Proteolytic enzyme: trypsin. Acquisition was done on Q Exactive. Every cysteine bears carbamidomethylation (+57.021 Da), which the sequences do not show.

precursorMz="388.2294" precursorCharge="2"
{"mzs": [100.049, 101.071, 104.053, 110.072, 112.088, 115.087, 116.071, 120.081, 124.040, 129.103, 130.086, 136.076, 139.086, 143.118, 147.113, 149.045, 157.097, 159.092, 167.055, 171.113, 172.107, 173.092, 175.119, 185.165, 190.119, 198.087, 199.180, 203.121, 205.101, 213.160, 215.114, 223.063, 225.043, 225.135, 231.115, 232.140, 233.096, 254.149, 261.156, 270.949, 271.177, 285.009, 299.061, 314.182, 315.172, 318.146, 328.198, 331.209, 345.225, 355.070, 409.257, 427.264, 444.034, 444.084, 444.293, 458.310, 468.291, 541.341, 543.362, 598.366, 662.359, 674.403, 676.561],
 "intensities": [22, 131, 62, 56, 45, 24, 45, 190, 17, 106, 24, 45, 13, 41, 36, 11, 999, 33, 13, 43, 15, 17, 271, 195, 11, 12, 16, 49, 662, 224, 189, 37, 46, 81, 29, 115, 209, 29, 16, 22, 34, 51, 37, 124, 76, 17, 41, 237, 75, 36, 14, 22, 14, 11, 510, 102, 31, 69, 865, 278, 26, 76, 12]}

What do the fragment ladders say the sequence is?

Given a precursor m/z of 388.2294 and a charge of 2+, the neutral mass equals 774.444 Da.

Stepping through the y ions from the C-terminus, beginning from water plus a proton (19.018):
y1 175.119: +156.101 = R
y2 232.140: +57.021 = G
y3 331.209: +99.069 = V
y4 444.293: +113.084 = L/I
y5 543.362: +99.069 = V
y6 674.403: +131.041 = M
How far from the last y ion to MH+? 101.05 = T

The spectrum matches TMVLVGR, whose calculated mass is 774.442 Da. Caveat: nothing in these steps tells L from I.

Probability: 99%
Peak identities:
104.053 M immonium
112.088 R-17 immonium
129.103 internal VG-28
157.097 internal VG
175.119 y_1
185.165 internal VL-28
203.121 internal MV-28
205.101 a_2
213.160 internal VL
215.114 y_2-17
231.115 internal MV
232.140 y_2
233.096 b_2
314.182 y_3-17
331.209 y_3
427.264 y_4-17
444.293 y_4
543.362 y_5
674.403 y_6